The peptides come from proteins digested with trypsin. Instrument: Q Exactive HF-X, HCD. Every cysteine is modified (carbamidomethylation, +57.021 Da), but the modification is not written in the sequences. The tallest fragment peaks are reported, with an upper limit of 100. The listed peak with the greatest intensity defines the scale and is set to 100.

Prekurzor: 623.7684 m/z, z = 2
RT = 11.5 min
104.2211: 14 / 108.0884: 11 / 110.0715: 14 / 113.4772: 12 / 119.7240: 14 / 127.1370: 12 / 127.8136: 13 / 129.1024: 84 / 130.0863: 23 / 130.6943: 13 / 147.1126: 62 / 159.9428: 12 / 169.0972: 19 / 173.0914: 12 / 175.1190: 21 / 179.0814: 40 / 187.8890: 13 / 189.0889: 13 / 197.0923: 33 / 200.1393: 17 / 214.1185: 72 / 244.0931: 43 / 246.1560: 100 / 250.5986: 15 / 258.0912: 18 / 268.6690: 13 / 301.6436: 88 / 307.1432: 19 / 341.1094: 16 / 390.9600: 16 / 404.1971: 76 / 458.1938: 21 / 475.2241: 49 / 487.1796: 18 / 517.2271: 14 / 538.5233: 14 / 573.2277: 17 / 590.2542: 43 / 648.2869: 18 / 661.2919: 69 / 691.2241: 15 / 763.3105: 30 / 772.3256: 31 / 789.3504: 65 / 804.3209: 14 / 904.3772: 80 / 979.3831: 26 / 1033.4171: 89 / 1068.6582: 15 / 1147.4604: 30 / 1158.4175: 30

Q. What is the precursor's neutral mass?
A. (m/z − 1.00728) × 2 = 1245.522 Da.

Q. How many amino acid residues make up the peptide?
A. Number of residues: 11.

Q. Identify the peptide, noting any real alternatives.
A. VNEDQADNDAR (secure, 99%)

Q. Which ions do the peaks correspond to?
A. [(175.1190, "y1"), (197.0923, "b2-NH3"), (214.1185, "b2"), (244.0931, "int NE"), (246.1560, "y2"), (458.1938, "b4"), (475.2241, "y4"), (487.1796, "int NEDQ"), (573.2277, "y5-NH3"), (590.2542, "y5"), (661.2919, "y6"), (789.3504, "y7"), (904.3772, "y8"), (1033.4171, "y9"), (1147.4604, "y10")]

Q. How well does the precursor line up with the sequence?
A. The calculated m/z equals 623.7684; accordingly, the error equals +0.1 ppm.

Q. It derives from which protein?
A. Annexin (anxa1.S, Q7SZ11), residues 189 to 199.

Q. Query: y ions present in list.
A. y1, y2, y4, y5, y6, y7, y8, y9 and y10.